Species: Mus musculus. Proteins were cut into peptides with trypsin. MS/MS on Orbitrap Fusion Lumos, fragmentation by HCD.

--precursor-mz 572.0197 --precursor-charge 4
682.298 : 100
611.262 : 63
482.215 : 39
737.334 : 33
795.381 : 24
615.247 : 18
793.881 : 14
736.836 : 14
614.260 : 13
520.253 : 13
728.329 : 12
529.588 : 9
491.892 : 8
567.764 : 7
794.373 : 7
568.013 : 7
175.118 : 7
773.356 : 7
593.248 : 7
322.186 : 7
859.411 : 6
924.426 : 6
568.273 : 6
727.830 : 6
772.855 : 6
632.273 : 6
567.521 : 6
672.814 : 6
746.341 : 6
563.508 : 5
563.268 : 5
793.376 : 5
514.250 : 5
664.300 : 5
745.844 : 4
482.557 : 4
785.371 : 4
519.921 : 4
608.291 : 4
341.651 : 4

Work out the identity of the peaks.
175.118: y1 +R | 322.186: y2 +F | 482.215: y3 +C[Carbamidomethyl] | 611.262: y4 +E | 682.298: y5 +A | 341.651: y5++ | 795.381: y6 +L | 924.426: y7 +E | 727.830: y12++ | 632.273: b5 | 745.844: b13++ | 593.248: y4-H2O | 664.300: y5-H2O | 614.260: b5-H2O | 615.247: b5-NH3 | 608.291: b11-NH3++ | 672.814: b12-NH3++ | 736.836: b13-H2O++ | 737.334: b13-NH3++ | 793.376: b14-H2O++ | 793.881: b14-NH3++ | 567.521: parent-H2O++++ | 567.764: parent-NH3++++ | 568.013: parent-NH3++++ 13C | 746.341: b13++ 13C

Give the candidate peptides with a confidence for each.
QMKEDAKGKSEEELAEC[Carbamidomethyl]FR
Confidence: firm, 99%
Other candidates: none in contention

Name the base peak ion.
The ion y5 accounts for m/z 682.298: the last 5 residues (AECFR), charge 1+.

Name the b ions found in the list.
b5 and b13.

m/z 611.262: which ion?
The ion observed at m/z 611.262 is y4. It represents the last 4 residues (ECFR), charge 1+.

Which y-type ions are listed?
y1, y2, y3, y4, y5, y6, y7 and y12.